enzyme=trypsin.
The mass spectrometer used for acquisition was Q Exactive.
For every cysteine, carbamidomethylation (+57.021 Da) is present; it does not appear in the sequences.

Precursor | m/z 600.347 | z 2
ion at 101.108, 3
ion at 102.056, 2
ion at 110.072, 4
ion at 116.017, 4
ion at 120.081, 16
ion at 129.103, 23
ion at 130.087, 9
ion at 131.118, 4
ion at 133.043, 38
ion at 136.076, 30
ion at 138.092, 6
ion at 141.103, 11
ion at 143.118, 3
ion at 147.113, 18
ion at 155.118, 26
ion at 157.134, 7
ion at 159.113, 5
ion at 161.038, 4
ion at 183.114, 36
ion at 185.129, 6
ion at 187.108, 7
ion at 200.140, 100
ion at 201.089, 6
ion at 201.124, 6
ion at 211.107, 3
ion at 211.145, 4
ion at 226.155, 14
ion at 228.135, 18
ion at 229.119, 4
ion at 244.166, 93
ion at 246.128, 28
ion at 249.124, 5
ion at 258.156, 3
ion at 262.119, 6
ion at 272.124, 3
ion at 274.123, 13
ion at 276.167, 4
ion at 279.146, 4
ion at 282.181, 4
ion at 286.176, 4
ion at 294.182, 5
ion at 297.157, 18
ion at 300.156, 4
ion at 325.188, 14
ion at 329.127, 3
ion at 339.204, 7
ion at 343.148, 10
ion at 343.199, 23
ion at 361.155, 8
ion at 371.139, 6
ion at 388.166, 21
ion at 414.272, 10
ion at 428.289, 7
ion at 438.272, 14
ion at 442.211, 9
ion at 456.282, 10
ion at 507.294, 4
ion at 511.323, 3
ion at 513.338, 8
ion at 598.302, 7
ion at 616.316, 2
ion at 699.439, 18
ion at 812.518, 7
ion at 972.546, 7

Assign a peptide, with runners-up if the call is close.
NLCISVVGIPK 99%

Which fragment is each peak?
- 147.113: y1+
- 244.166: y2+
- 414.272: y4+
- 513.338: y5+
- 699.439: y7+
- 812.518: y8+
- 972.546: y9+
- 228.135: b2+
- 388.166: b3+
- 129.103: y1-H2O+
- 130.087: y1-NH3+
- 226.155: y2-H2O+
- 211.107: b2-NH3+
- 371.139: b3-NH3+
- 200.140: a2+
- 286.176: internal-SVV
- 343.199: internal-SVVG
- 361.155: internal-CIS
- 101.108: immonium K
- 133.043: immonium C(cam)

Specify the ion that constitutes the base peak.
Assignment for m/z 200.140: a2+, i.e. the first 2 residues (NL), charge 1+, minus CO.

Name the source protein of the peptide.
ATP-dependent 6-phosphofructokinase (pfkA, A0AA87TGX3, Treponema medium), residues 199 to 209.

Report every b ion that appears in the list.
b2 and b3.

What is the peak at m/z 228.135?
The ion b2+ accounts for m/z 228.135: the first 2 residues (NL), charge 1+.